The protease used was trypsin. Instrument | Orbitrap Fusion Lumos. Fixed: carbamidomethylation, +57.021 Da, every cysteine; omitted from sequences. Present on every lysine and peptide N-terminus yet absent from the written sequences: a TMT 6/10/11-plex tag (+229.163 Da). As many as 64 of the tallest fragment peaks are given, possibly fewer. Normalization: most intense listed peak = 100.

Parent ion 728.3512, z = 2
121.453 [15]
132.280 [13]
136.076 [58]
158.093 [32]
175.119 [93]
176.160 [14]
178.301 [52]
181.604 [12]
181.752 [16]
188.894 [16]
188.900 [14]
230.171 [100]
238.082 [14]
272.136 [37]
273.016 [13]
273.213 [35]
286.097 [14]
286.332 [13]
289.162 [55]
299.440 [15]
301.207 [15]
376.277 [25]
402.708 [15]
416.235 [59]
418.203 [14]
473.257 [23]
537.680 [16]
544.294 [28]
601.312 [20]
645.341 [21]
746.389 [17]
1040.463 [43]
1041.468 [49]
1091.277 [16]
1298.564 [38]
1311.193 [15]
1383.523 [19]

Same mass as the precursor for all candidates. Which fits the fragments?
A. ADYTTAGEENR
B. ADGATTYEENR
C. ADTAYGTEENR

It is B, ADGATTYEENR.

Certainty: 0.99
What each peak is:
whole tag 230.171
y1 175.119
b2 416.235
imm(Y) 136.076
y2 289.162
y9 iso1 1041.468
y9 1040.463
y2-NH3 272.136
a1 273.213
y1-NH3 158.093
b4 544.294
b3 473.257
b5 645.341
b6 746.389
b1 301.207
y3 418.203